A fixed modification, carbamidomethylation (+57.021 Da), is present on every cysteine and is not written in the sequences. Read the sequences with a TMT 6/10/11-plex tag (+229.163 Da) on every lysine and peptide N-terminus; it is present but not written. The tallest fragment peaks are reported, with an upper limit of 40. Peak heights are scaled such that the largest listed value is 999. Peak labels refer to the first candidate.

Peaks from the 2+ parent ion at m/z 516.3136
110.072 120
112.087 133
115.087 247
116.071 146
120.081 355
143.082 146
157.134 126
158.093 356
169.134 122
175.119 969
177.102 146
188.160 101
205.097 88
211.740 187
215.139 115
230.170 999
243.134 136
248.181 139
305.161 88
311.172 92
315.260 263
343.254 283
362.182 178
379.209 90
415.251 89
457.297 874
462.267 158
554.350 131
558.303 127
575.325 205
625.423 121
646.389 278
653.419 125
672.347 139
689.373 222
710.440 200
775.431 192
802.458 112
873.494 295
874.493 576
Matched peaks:
  230.170 whole tag
  175.119 y1
  457.297 b2
  158.093 y1-NH3
  120.081 immonium F
  343.254 b1
  315.260 a1
  689.373 y6
  575.325 y5
  710.440 b5
  362.182 y3-NH3
  177.102 int GF-CO
  672.347 y6-NH3
  112.087 immonium R-NH3
  554.350 b3
  558.303 y5-NH3
  653.419 b4
  625.423 a4
  311.172 int NPV
  379.209 y3
  205.097 int GF
  305.161 y2-NH3
Plausible peptides: {"INPVGFR": "99%"}
PTMs: only the fixed ones
Chemical formula: C45[13C]4H79N12[15N]O11
Share of listed intensity explained: 65%
Backbone bonds with an ion: 6 of 6
Protein match: Small ribosomal subunit protein uS3 (rpsC, Q31L13)
Organism: Synechococcus elongatus
Order not fixed by the main ion series: none

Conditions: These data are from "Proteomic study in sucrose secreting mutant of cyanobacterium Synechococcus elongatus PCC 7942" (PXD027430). The sample derives from Synechococcus elongatus PCC 7942 = FACHB-805. Proteomic analysis of a Synechococcus elongatus PCC 7942 strain engineered for inducible sucrose secretion, to see how sucrose export changes the proteome. Samples were TMT-labelled and pooled, so the single run holds several conditions mixed together. Recorded for this sample: strain: PCC 7942. Protein cleavage by trypsin. These spectra were measured on Q Exactive HF.